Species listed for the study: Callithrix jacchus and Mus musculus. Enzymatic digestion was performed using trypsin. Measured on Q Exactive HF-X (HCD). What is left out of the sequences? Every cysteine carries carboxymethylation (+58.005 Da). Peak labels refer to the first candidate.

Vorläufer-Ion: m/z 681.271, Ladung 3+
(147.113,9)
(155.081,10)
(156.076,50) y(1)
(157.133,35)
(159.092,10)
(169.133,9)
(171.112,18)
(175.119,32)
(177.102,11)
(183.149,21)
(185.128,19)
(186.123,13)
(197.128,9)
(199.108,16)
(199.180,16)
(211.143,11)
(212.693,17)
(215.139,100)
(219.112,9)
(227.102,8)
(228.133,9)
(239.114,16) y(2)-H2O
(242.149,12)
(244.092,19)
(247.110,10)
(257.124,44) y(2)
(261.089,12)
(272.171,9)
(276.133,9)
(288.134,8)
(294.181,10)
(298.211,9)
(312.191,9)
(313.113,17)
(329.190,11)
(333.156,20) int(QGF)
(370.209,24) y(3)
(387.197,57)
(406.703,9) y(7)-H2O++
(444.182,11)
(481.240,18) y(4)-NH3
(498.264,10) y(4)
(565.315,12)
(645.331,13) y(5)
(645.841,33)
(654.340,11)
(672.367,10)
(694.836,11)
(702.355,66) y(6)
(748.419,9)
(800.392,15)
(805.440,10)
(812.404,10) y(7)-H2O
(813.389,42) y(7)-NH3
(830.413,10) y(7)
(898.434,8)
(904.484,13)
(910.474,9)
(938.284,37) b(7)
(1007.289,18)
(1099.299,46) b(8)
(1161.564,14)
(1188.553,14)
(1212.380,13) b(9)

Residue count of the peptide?
16 amino acid residues.

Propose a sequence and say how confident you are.
KECENCDCLQGFQLTH
Posterior probability: 99%

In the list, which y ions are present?
y1, y2, y3, y4, y5, y6 and y7.

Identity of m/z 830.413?
At m/z 830.413: y(7), corresponding to the last 7 residues (QGFQLTH), charge 1+.

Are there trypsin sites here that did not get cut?
Missed cleavages: 1; C-terminal to K1.